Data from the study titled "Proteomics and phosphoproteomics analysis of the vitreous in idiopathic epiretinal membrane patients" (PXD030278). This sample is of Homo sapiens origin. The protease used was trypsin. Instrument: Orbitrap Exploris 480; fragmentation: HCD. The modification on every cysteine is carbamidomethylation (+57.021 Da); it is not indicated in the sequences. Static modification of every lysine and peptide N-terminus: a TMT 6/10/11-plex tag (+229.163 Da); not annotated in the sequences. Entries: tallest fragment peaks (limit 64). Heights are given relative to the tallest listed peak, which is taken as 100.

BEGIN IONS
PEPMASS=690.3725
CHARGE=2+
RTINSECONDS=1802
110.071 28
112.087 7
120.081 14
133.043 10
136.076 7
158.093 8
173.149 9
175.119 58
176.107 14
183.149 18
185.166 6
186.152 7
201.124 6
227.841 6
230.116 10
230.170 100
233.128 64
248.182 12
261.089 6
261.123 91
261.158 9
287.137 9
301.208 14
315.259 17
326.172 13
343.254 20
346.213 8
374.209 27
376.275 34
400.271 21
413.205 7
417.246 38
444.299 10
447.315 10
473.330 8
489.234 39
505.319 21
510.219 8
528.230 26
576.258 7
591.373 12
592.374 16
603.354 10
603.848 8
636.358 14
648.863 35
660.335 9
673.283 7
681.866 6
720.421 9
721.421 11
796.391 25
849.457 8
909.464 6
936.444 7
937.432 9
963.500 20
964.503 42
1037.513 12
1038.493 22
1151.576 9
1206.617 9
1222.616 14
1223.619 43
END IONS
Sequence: LTFEQDIER
Estimated confidence: 0.98
Mods: only the fixed ones; Elemental formula: C58[13C]4H99N14[15N]O20; Precursor mass error: +0.7 ppm; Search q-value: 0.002; Order not fixed by the main ion series: Q5-D6, I7-E8
Ions assigned:
175.12	y1
417.25	y3
660.34	y5
936.44	y7
343.25	b1
444.30	b2
591.37	b3
720.42	b4
963.50	b6
158.09	y1-NH3
287.14	y2-NH3
315.26	a1
681.87	precursor-NH3 2+
112.09	imm(R-NH3)
120.08	imm(F)
230.17	intact tag